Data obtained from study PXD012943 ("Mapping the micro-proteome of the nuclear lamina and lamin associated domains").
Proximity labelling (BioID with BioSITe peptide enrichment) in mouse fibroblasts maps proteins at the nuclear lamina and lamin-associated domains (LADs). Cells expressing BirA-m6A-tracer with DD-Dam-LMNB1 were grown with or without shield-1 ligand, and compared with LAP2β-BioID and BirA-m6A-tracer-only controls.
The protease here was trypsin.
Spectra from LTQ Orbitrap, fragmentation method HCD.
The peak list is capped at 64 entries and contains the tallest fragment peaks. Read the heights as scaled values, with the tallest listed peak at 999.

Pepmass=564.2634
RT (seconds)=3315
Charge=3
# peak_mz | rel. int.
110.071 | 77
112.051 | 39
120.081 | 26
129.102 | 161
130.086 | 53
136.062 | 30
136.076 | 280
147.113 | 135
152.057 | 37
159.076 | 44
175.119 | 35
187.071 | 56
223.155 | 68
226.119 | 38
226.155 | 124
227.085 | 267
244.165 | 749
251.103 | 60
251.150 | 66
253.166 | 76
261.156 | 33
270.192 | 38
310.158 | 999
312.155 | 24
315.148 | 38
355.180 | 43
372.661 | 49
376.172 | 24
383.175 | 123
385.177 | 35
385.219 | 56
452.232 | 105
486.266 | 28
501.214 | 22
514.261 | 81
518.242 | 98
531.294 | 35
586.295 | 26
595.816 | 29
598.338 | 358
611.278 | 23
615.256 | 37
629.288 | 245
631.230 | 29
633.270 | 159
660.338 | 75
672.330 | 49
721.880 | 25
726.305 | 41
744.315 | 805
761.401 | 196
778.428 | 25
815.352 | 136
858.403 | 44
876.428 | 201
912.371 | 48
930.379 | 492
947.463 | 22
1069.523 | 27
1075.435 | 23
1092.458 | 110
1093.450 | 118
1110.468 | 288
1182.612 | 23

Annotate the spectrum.
129.10 [y1-H2O], 130.09 [y1-NH3], 136.08 [immonium Y], 147.11 [y1], 159.08 [int DA-CO], 187.07 [int DA], 226.16 [y2-H2O], 244.17 [y2], 253.17 [b2-NH3], 270.19 [b2], 315.15 [b5++], 372.66 [b6++], 385.22 [b3], 452.23 [int K[Biotin]P], 486.27 [a4], 514.26 [b4], 518.24 [int YK[Biotin]], 598.34 [y3], 611.28 [b5-H2O], 629.29 [b5], 633.27 [int DYK[Biotin]], 726.31 [b6-H2O], 744.32 [b6], 761.40 [y4], 815.35 [b7], 876.43 [y5], 912.37 [b8-H2O], 930.38 [b8], 947.46 [y6], 1075.44 [b9-H2O], 1093.45 [b9]

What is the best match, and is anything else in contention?
LRDEDDADYK[Biotin]PK
Certainty: 0.90